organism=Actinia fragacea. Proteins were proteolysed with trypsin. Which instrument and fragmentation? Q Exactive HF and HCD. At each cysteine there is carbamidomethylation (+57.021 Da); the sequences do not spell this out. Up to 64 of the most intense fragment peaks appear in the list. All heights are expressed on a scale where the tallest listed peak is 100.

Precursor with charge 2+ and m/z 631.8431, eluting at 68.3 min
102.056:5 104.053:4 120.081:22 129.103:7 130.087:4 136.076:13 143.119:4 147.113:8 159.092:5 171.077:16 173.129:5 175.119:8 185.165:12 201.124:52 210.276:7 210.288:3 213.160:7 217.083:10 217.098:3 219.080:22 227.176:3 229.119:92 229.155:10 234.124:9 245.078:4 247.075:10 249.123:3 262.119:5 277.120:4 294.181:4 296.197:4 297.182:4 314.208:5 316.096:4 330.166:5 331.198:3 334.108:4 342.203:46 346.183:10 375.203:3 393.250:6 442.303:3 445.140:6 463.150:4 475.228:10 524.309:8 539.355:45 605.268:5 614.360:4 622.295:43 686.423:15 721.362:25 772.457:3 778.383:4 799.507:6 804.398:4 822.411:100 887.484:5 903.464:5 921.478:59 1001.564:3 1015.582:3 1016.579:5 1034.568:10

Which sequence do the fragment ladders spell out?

Precursor (2+) at m/z 631.8431: neutral mass 1261.672 Da.

With water plus a proton (19.018) as the starting point, the y ladder from the C-terminus reads:
y1 175.119: +156.101 = R
y3 346.183: +171.064 = a gap that fits G + N (order open)
y4 475.228: +129.045 = E
y5 622.295: +147.067 = F
y6 721.362: +99.067 = V
y7 822.411: +101.049 = T
y8 921.478: +99.067 = V
y9 1034.568: +113.090 = L/I
MH+ minus the last y ion: 228.11 = a gap that fits D + L/I, or E + V, or M + P (order open)

For the b series, read from the N-terminus and start from a proton (1.007):
b2 229.119: +228.112 = a gap that fits D + L/I, or E + V, or M + P (order open)
b3 342.203: +113.084 = L/I

Sequence with mass gaps: [gap 228.112]LVTVFE[gap 171.064]R. Read L as L or I.

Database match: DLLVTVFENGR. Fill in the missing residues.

228.112 = DL (calculated 228.111)
171.064 = NG (calculated 171.064)
Calculated mass 1261.667 Da; observed 1261.672 Da.

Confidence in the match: 99%
Peak assignments:
- 102.056: imm(E)
- 120.081: imm(F)
- 175.119: y1
- 185.165: int(LV-CO)
- 201.124: a2
- 213.160: int(LV)
- 227.176: int(LL)
- 229.119: b2
- 249.123: int(FE-CO)
- 277.120: int(FE)
- 314.208: a3
- 342.203: b3
- 346.183: y3
- 475.228: y4
- 524.309: b5-H2O
- 605.268: y5-NH3
- 622.295: y5
- 721.362: y6
- 804.398: y7-H2O
- 822.411: y7
- 903.464: y8-H2O
- 921.478: y8
- 1034.568: y9